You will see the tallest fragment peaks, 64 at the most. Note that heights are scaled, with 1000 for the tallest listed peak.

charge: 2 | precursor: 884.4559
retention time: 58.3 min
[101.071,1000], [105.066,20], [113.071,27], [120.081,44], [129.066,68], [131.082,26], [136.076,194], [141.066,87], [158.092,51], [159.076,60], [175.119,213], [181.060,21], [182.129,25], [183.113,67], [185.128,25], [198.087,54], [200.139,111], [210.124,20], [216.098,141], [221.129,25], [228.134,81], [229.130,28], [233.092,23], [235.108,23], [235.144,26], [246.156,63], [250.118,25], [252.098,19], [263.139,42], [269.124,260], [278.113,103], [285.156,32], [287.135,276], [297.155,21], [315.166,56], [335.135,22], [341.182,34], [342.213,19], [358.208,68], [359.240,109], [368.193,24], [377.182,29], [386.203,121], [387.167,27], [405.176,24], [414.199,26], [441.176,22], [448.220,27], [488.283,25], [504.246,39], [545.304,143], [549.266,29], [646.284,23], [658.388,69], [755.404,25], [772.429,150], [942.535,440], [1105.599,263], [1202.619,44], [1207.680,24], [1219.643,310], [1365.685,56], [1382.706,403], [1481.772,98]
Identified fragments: y1 175.119, y2 246.156, y3 359.240, y4 488.283, y5 545.304, y6 658.388, y7 772.429, y9 942.535, y10 1105.599, y11 1219.643, y12 1382.706, y13 1481.772, b2 159.076, b3 287.135, b4 386.203, b5 549.266, y1-17 158.092, y2-17 229.130, y3-17 342.213, y7-17 755.404, y11-17 1202.619, y12-17 1365.685, b2-18 141.066, b3-18 269.124, b4-18 368.193, b6-17 646.284, a2 131.082, a4 358.208, internal LA 185.128, internal SQ-18 198.087, internal QV-28 200.139, internal SQ 216.098, internal QV 228.134, internal VY-28 235.144, internal YN-28 250.118, internal VY 263.139, internal YN 278.113, internal GLN 285.156, internal SQV-18 297.155, internal SQV 315.166, internal NYG 335.135, internal VYN 377.182, internal NLGE 414.199, internal YNY 441.176, internal NYGL 448.220, imm(Q) 101.071, imm(Y) 136.076
Proposed peptides:
  ASQVYNYGLNLGELAR [secure, 99%]
Mods: none
Theoretical neutral mass: 1766.8951 Da
Observed mass: 1766.897 Da
Stretches of unproven order: A1-S2, G8-L9

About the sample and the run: The sample is from Synechococcus elongatus PCC 7942 = FACHB-805. Sample details: strain: PCC 7942; material: isolated thylakoid membranes; genotype: wild type; medium: BG11; treatment: growth light (40 µmol photons m-2 s-1); time: 14 days. The protease here was trypsin. The measurements were made on Q Exactive.